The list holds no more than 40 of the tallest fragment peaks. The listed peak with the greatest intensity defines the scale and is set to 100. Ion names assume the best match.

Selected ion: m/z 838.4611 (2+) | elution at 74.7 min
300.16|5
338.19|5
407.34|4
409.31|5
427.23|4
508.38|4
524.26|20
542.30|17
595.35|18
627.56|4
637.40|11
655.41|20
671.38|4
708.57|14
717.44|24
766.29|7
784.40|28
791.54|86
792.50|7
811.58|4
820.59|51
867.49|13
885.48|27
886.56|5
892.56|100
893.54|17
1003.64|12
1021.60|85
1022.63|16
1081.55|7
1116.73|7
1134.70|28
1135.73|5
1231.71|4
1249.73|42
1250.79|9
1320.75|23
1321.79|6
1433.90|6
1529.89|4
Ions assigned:
  407.34 y3 +FLK
  508.38 y4 +T
  595.35 y5 +S
  791.54 y7 +PV
  892.56 y8 +T
  1021.60 y9 +E
  1134.70 y10 +L
  1249.73 y11 +D
  1320.75 y12 +A
  1433.90 y13 +L
  717.44 y13^2
  427.23 b4
  542.30 b5 +D
  655.41 b6 +L
  784.40 b7 +E
  885.48 b8 +T
  1081.55 b10 +PV
  1003.64 y9-H2O
  1116.73 y10-H2O
  1231.71 y11-H2O
  708.57 y13-H2O^2
  338.19 b3-H2O
  409.31 b4-H2O
  524.26 b5-H2O
  637.40 b6-H2O
  766.29 b7-H2O
  867.49 b8-H2O
  627.56 a6
  792.50 y7 13C
  886.56 b8 13C
  893.54 y8 13C
  1022.63 y9 13C
  1135.73 y10 13C
  1250.79 y11 13C
  1321.79 y12 13C
Candidates:
1. EILADLETPVSTFLK, 99%
Mods: none
Elemental formula: C77H126N16O25
Calculated mass: 1674.9080 Da
Bond coverage: 10 of 14

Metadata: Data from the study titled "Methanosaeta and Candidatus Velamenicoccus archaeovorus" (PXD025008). Sample conditions: run type: fraction series; organism: Methanosaeta and Candidatus Velamenicoccus archaeovorus (enrichment culture); material: cells; medium: methanogenic medium with limonene as carbon source; extract: 10 000 S pellet (10kS cells); fraction: gel slice 01. Digested with trypsin. Instrument: LTQ Orbitrap Velos (fragmentation by CID). Fragment tolerance: 0.5 m/z.